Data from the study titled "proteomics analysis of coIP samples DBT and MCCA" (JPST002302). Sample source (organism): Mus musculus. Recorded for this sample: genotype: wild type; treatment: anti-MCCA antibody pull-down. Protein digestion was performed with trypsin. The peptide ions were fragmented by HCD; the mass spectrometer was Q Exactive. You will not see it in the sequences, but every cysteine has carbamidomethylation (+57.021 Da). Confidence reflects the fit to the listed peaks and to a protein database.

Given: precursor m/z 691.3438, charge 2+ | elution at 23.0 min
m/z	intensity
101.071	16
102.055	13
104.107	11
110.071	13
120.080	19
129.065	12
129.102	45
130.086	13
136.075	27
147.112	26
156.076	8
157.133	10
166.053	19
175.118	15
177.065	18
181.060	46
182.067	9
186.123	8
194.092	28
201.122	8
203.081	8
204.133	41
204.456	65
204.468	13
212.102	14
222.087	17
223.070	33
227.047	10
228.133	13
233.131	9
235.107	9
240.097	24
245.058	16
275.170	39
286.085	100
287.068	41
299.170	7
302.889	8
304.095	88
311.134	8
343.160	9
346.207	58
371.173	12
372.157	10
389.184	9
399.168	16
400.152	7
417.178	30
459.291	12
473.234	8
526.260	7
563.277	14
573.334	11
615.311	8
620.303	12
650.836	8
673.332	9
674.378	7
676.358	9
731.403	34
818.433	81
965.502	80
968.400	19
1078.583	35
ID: (+42.01)-NM(+15.99)LFSGTNIAAGK
Confidence: possible
Precursor neutral mass: 1380.673 Da
Peak labels:
- 147.112: y1
- 204.133: y2
- 275.170: y3
- 346.207: y4
- 459.291: y5
- 573.334: y6
- 674.378: y7
- 731.403: y8
- 818.433: y9
- 965.502: y10
- 1078.583: y11
- 304.095: b2
- 417.178: b3
- 129.102: y1-H2O
- 130.086: y1-NH3
- 186.123: y2-H2O
- 240.097: b2-CH4SO
- 286.085: b2-H2O
- 287.068: b2-NH3
- 399.168: b3-H2O
- 400.152: b3-NH3
- 129.065: a1
- 389.184: a3
- 228.133: internal NI
- 235.107: internal FS
- 299.170: internal NIA
- 120.080: imm(F)